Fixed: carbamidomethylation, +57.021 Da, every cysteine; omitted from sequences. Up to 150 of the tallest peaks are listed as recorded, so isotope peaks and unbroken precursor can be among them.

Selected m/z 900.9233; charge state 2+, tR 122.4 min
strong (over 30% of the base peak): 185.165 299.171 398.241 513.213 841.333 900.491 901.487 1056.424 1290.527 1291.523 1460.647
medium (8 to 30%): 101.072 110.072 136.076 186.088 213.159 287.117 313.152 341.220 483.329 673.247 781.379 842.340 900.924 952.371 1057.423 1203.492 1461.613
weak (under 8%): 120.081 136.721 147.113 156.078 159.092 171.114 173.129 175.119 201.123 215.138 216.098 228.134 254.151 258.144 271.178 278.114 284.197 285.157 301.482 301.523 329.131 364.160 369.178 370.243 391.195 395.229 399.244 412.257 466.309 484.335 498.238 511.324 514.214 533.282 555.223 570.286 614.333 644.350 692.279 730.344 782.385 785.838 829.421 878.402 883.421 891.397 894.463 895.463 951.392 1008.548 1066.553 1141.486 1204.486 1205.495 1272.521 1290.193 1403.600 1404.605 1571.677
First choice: LVQGISFSQPACPEHM
Certainty: confident, 99%
Calculated mass: 1799.8335 Da; Bond coverage: 10 of 15; Measured neutral mass: 1799.832 Da; Cleavage: one end was not made by the enzyme
Explained peaks: 287.117: y2 | 513.213: y4 | 673.247: y5 | 841.333: y7 | 1056.424: y9 | 1203.492: y10 | 1290.527: y11 | 1403.600: y12 | 1460.647: y13 | 213.159: b2 | 341.220: b3 | 398.241: b4 | 511.324: b5 | 951.392: y8-H2O | 952.371: y8-NH3 | 1272.521: y11-H2O | 1571.677: y14-NH3 | 785.838: y14-H2O^2 | 185.165: a2 | 370.243: a4 | 483.329: a5 | 900.924: parent^2 | 171.114: int. GI | 173.129: int. IS-CO | 186.088: int. QG | 201.123: int. IS | 216.098: int. SQ | 228.134: int. VQ | 258.144: int. GIS | 285.157: int. VQG | 299.171: int. QGI | 313.152: int. SQP | 329.131: int. PAC | 364.160: int. PEH | 555.223: int. PACPE | 692.279: int. PACPEH | 101.072: Q immonium | 110.072: H immonium | 120.081: F immonium | 399.244: b4 isotope | 484.335: a5 isotope | 514.214: y4 isotope | 842.340: y7 isotope | 1057.423: y9 isotope | 1204.486: y10 isotope | 1205.495: y10 2nd isotope | 1291.523: y11 isotope | 1404.605: y12 isotope

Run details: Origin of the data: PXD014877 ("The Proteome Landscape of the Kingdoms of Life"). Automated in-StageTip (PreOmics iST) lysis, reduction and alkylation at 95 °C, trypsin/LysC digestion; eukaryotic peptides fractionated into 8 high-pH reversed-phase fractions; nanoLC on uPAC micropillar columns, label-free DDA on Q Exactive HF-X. Protein cleavage by trypsin. Note that fragmentation was by HCD.